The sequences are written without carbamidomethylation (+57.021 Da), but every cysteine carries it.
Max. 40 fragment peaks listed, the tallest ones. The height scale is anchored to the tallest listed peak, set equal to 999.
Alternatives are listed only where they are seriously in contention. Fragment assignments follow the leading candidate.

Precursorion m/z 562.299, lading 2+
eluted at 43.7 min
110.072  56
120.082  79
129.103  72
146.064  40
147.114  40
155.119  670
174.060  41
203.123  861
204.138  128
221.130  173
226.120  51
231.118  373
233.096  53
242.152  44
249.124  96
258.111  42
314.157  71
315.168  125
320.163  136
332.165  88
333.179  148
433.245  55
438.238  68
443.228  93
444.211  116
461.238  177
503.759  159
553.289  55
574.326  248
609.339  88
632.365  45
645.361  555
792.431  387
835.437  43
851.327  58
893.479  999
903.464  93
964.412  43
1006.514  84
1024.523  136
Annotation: F immonium (120.082); y1-18 (129.103); y1 (147.114); a2 (203.123); y2 (204.138); internal-TF-28 (221.130); b2 (231.118); internal-MT (233.096); internal-LQ (242.152); internal-TF (249.124); internal-QE (258.111); b3-18 (314.157); y3-18 (315.168); internal-TFA (320.163); b3 (332.165); y3 (333.179); internal-TFAL (433.245); y8-18(2+) (438.238); y4-18 (443.228); y4-17 (444.211); y4 (461.238); y9-18(2+) (503.759); precursor-18(2+) (553.289); y5 (574.326); y6 (645.361); y7 (792.431); y8 (893.479); y9-18 (1006.514); y9 (1024.523)
Top candidate: VMTFALQEGK (99%)
PTMs: none
Protein's organism: Homo sapiens
Order taken from the database: none

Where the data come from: organism=Homo sapiens. Digest: trypsin. Fragmented by HCD.